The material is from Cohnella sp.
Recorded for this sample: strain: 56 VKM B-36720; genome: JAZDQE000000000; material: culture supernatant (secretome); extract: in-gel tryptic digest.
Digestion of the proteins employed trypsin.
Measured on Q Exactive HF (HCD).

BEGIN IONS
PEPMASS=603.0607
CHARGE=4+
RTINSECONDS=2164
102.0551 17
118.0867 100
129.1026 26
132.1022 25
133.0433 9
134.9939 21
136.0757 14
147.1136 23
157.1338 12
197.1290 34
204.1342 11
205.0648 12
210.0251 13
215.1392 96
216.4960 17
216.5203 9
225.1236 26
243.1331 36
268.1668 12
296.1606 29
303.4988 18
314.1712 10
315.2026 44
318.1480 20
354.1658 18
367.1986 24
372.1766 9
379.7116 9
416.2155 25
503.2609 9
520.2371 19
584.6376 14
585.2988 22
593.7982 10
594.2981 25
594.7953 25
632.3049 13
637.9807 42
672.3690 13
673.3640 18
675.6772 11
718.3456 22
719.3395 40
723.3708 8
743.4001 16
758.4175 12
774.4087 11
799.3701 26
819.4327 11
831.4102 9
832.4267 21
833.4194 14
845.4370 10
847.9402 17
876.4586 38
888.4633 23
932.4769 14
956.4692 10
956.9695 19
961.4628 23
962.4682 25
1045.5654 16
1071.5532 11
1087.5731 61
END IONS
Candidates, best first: {"ELAAIC[Carbamidomethyl]GGGGGGKPELAQAGGKDPAK": "90%"}
Modified residues: carbamidomethylation on C6 | Formula: C101H169N31O35S | Monoisotopic mass: 2408.2118 Da | Mass error: +0.8 ppm | Intensity explained: 38% | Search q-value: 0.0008 | Protein match: Alanine--tRNA ligase (alaS, A0ABT6TIS6) | Neutral mass: 2408.214 Da
Assignments:
a1+ 102.0551
y1-H2O+ 129.1026
imm(C(cam)) 133.0433
y1+ 147.1136
a2+ 215.1392
b2-H2O+ 225.1236
b2+ 243.1331
b3-H2O+ 296.1606
b3+ 314.1712
y3+ 315.2026
b4-H2O+ 367.1986
y20+++ 584.6376
y21+++ 637.9807
y7+ 672.3690
y22+++ 675.6772
y8+ 743.4001
y18++ 819.4327
y19++ 847.9402
y20++ 876.4586
y21++ 956.4692
y21++ iso1 956.9695